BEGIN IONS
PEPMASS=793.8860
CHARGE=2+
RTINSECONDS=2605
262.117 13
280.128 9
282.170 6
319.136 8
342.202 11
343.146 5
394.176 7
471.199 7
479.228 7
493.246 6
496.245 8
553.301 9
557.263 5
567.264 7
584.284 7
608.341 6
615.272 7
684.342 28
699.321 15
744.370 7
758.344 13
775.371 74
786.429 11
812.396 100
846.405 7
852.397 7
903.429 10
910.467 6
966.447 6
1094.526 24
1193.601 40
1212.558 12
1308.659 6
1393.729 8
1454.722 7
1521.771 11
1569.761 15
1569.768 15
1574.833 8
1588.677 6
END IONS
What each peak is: 812.396 -> b8; 775.371 -> y8; 1193.601 -> b12; 684.342 -> b6; 1094.526 -> b11; 262.117 -> y3-18; 758.344 -> y8-17; 342.202 -> b3; 903.429 -> y10; 280.128 -> y3; 553.301 -> b5; 846.405 -> y9; 471.199 -> PNMGA internal; 1454.722 -> b14; 394.176 -> y4; 493.246 -> y5; 343.146 -> PNM internal
Shortlist: {"LLDPNMGAPANVNFGG": 0.99}
PTMs: none | Elemental formula: C69H107N19O22S | Error: +1.0 ppm | Explained intensity: 66% | Precursor neutral mass: 1585.757 Da | Specificity: one end was not made by the enzyme | Order not fixed by the main ion series: L1-D3, P4-N5, P9-N11

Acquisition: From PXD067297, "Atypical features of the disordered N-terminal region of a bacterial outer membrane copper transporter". Origin (species): Caulobacter vibrioides NA1000. Experimental condition: strain: NA1000; medium: PYE. The protease here was trypsin. Measurements were performed with timsTOF Pro as the instrument.